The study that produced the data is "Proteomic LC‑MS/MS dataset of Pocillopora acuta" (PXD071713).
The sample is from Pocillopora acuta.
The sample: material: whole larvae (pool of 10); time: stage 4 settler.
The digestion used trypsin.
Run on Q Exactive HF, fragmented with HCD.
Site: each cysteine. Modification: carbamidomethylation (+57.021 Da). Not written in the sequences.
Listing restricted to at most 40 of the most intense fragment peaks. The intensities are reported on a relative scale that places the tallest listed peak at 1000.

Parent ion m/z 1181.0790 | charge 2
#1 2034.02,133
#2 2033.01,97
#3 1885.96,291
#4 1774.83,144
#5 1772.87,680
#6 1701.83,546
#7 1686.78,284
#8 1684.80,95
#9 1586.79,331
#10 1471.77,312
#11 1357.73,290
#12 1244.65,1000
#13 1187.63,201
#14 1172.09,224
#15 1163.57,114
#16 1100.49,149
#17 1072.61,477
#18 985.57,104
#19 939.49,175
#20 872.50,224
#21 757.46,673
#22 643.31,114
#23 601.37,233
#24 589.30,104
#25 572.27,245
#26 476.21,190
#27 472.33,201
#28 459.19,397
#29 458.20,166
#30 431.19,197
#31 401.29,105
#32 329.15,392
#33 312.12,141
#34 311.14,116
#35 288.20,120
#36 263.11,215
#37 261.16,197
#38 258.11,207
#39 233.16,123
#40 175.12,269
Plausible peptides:
#1 QEAFLADDNLGDSLDGVEALIR [firm]
PTMs: none
Monoisotopic mass: 2360.1496 Da
Backbone bonds with an ion: 19 of 21
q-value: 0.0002
Observed mass: 2360.143 Da
Residues whose order the peaks leave open: Q1-E2, G16-V17
Peak labels: 175.12 = y(1), 233.16 = int(FL-CO), 258.11 = b(2), 261.16 = int(FL), 288.20 = y(2), 311.14 = b(3)-H2O, 312.12 = b(3)-NH3, 329.15 = b(3), 401.29 = y(3), 458.20 = b(4)-H2O, 459.19 = b(4)-NH3, 472.33 = y(4), 476.21 = b(4), 572.27 = b(5)-NH3, 589.30 = b(5), 601.37 = y(5), 643.31 = b(6)-NH3, 757.46 = y(7), 872.50 = y(8), 985.57 = y(9), 1072.61 = y(10), 1100.49 = b(10)-NH3, 1172.09 = parent-H2O 2+, 1187.63 = y(11), 1244.65 = y(12), 1357.73 = y(13), 1471.77 = y(14), 1586.79 = y(15), 1684.80 = y(16)-NH3, 1701.83 = y(16), 1772.87 = y(17), 1885.96 = y(18), 2033.01 = y(19), 2034.02 = y(19) M+1